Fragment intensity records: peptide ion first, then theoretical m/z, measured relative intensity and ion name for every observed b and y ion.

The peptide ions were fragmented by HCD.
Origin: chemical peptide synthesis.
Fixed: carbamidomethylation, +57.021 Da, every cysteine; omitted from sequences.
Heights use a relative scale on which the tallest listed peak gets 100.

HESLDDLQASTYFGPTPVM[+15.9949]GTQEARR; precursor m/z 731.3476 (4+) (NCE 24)
peak 175.119 I=2 = y1, peak 267.109 I=3 = b2, peak 349.143 I=2 = b6++, peak 405.685 I=19 = b7++, peak 453.566 I=3 = y12+++,
peak 467.225 I=2 = b4, peak 469.714 I=22 = b8++, peak 505.233 I=33 = b9++, peak 521.596 I=2 = y14+++, peak 548.749 I=4 = b10++,
peak 575.951 I=2 = y15+++, peak 580.796 I=4 = y10++, peak 582.252 I=6 = b5, peak 679.846 I=40 = y12++, peak 697.279 I=30 = b6,
peak 708.357 I=92 = y13++, peak 754.339 I=2 = b13++, peak 781.891 I=100 = y14++, peak 810.363 I=20 = b7, peak 863.422 I=36 = y15++,
peak 913.946 I=17 = y16++, peak 938.421 I=15 = b8, peak 957.462 I=20 = y17++, peak 992.981 I=14 = y18++, peak 1009.458 I=11 = b9,
peak 1096.491 I=2 = b10, peak 1197.538 I=3 = b11, peak 1360.602 I=3 = b12

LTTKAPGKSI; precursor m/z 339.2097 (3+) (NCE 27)
peak 132.102 I=11 = y1, peak 215.139 I=11 = b2, peak 219.134 I=30 = y2, peak 251.155 I=17 = y5++, peak 347.229 I=9 = y3,
peak 350.721 I=20 = y7++, peak 401.245 I=13 = y8++, peak 404.250 I=12 = y4, peak 442.764 I=7 = b9++, peak 451.769 I=29 = y9++,
peak 501.303 I=100 = y5, peak 515.319 I=4 = b5, peak 572.340 I=67 = y6, peak 700.435 I=21 = y7, peak 801.483 I=3 = y8

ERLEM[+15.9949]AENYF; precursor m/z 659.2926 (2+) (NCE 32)
peak 166.086 I=38 = y1, peak 286.151 I=8 = b2, peak 329.150 I=35 = y2, peak 338.160 I=11 = b5++, peak 373.679 I=8 = b6++,
peak 399.235 I=8 = b3, peak 438.200 I=6 = b7++, peak 495.221 I=6 = b8++, peak 528.278 I=25 = b4, peak 576.753 I=18 = b9++,
peak 675.313 I=35 = b5, peak 746.350 I=31 = b6, peak 875.393 I=52 = b7, peak 989.436 I=100 = b8, peak 1152.499 I=11 = b9